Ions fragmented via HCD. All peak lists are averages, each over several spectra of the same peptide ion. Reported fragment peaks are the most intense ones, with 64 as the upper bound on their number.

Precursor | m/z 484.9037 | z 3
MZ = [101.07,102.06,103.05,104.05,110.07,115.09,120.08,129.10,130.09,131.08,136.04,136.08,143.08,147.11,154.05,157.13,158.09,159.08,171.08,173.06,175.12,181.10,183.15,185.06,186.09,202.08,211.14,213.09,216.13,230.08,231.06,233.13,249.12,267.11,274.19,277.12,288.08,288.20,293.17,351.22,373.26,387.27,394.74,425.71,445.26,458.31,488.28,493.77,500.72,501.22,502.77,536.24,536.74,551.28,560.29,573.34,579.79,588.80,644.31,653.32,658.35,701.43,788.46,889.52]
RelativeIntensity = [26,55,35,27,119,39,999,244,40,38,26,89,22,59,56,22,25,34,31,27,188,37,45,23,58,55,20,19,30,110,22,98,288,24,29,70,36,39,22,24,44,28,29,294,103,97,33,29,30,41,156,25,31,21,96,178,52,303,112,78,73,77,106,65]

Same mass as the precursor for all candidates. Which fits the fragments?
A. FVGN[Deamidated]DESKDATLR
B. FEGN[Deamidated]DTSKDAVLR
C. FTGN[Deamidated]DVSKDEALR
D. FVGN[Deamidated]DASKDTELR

B fits best. Matched b and y ions stand at 3 for A, 16 for B, 6 for C and 3 for D.

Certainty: 0.99
Ions assigned:
  102.06 Imm-E
  120.08 Imm-F
  158.09 y1-NH3
  173.06 int(GN[Deamidated])
  175.12 y1
  216.13 int(SK)
  231.06 int(N[Deamidated]D)
  249.12 a2
  277.12 b2
  288.08 int(GN[Deamidated]D)
  288.20 y2
  351.22 y6^2
  387.27 y3
  394.74 y7^2
  445.26 y8^2
  458.31 y4
  493.77 y9-H2O^2
  502.77 y9^2
  551.28 y10-H2O^2
  560.29 y10^2
  573.34 y5
  579.79 y11-H2O^2
  588.80 y11^2
  644.31 y12-H2O^2
  653.32 y12^2
  701.43 y6
  788.46 y7
  889.52 y8